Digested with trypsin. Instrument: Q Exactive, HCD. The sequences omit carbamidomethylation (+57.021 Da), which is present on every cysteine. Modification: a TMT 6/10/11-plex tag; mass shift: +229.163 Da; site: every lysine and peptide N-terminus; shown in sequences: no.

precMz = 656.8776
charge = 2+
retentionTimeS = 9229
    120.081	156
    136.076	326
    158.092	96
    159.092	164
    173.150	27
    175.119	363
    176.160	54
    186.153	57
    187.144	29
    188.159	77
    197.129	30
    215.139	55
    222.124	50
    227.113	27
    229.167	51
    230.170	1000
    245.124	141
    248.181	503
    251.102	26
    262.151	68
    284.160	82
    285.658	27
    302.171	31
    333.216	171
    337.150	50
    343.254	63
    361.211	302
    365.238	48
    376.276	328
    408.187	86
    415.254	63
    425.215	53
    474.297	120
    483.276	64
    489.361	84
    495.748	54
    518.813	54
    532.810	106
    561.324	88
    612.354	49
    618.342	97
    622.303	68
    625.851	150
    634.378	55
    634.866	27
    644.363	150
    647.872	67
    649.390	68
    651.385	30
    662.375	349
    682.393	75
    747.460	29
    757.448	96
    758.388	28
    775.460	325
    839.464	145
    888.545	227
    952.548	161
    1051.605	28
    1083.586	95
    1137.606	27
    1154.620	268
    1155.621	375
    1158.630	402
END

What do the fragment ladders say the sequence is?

The precursor m/z of 656.8776 at charge 2+ translates to a neutral mass of 1311.741 Da.

From a start of water plus a proton (19.018), the y ions read from the C-terminal end:
y1 175.119: +156.101 = R
y2 262.151: +87.032 = S
y3 425.215: +163.064 = Y
y5 651.385: +226.170 = maybe L/I + L/I
y7 839.464: +188.079 = tentatively G + M, or S + T, order unknown
y8 952.548: +113.084 = L/I
Subtracting the last y ion from MH+: 360.20 = M with the terminal +229.16

b-ion ladder, read starting at the N-terminus, from a single proton (1.007):
b1 361.211: +360.204 = M with the terminal +229.16
b2 474.297: +113.086 = L/I
b3 561.324: +87.027 = S
b4 662.375: +101.051 = T
b5 775.460: +113.085 = L/I
b6 888.545: +113.085 = L/I
b7 1051.605: +163.060 = Y
Gap between the last b ion and the whole peptide (MH+, less water): 243.13 = tentatively R + S, order unknown

It matches MLSTILYSR, which is 1311.742 Da by calculation. Note that the steps do not separate L from I.

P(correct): 99%
Identified fragments:
136.076: imm. Y
158.092: y1-17
175.119: y1
230.170: intact tag
245.124: y2-17
262.151: y2
284.160: int. LST-18
302.171: int. LST
333.216: a1
361.211: b1
408.187: y3-17
415.254: int. LSTI
425.215: y3
474.297: b2
561.324: b3
634.378: a4
644.363: b4-18
647.872: prec-18^2
651.385: y5
662.375: b4
747.460: a5
757.448: b5-18
775.460: b5
839.464: y7
888.545: b6
952.548: y8
1051.605: b7